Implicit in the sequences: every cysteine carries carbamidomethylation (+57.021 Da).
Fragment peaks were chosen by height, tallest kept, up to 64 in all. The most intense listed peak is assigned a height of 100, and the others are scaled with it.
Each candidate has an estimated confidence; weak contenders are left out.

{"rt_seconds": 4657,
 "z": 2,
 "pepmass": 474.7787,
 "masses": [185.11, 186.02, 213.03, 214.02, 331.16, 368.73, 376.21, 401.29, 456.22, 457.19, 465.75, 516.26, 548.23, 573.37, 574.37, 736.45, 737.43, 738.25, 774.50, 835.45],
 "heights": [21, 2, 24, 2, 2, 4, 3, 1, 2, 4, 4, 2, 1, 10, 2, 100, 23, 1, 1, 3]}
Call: IVYGDLLR
How sure: 0.99
Modified residues: none; Calculated monoisotopic mass: 947.5440 Da; Mass error: -1.2 ppm; Residues whose order the peaks leave open: G4-D5
Peak assignments:
a2 185.11
b2 213.03
y6++ 368.73
b3 376.21
y3 401.29
precursor-H2O++ 465.75
b5 548.23
y5 573.37
y5 M+1 574.37
y6 736.45
y6 M+1 737.43
b7 774.50
y7 835.45

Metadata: The biological source of the sample is Thermaerobacillus caldiproteolyticus. Experimental condition: strain: 1A02591; material: culture supernatant (secretome); medium: casein medium (0.3% casein, 0.2% yeast extract, artificial seawater, pH 7.5); time: 12 h growth at 55°C; extract: TCA/acetone precipitated proteins, trypsin digest; genome: JAEILW000000000. The proteins underwent trypsin digestion. Fragmentation was carried out by CID, with LTQ Orbitrap Elite as the instrument. Fragment m/z values are accurate only to about 0.5.